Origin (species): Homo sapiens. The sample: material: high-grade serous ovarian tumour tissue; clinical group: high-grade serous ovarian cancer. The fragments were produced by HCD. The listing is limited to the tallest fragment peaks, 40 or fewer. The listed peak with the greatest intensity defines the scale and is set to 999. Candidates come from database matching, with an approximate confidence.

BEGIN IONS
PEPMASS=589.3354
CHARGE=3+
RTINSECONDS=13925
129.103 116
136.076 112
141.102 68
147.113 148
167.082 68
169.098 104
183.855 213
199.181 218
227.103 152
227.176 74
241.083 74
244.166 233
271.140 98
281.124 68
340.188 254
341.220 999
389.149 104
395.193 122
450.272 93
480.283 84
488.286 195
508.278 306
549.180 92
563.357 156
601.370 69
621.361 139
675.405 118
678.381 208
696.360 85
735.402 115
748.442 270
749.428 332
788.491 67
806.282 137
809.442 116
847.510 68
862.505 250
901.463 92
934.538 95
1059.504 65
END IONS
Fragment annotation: y1+ +K (147.113) | y2+ +P (244.166) | y3+ +P (341.220) | y4+ +F (488.286) | y5+ +L (601.370) | y6+ +F (748.442) | y7+ +V (847.510) | y8+ +S (934.538) | b2+ +PA (169.098) | b4+ +PE (395.193) | b5+ +L (508.278) | b6+ +L (621.361) | b7+ +G (678.381) | b8+ +G (735.402) | y1-H2O+ (129.103) | a2+ (141.102) | a5+ (480.283) | internal LL-CO (199.181) | internal PE (227.103) | internal LL (227.176) | internal PEL (340.188)
Possible identities:
  PAPELLGGPSVFLFPPK (confidence 99%)
Chemical formula: C87H132N18O21
Precursor error: +1.7 ppm
Intensity explained: 63%
Bond coverage: 14 of 16
Precursor neutral mass: 1764.984 Da
Residues the ladder does not order: P1-A2, P3-E4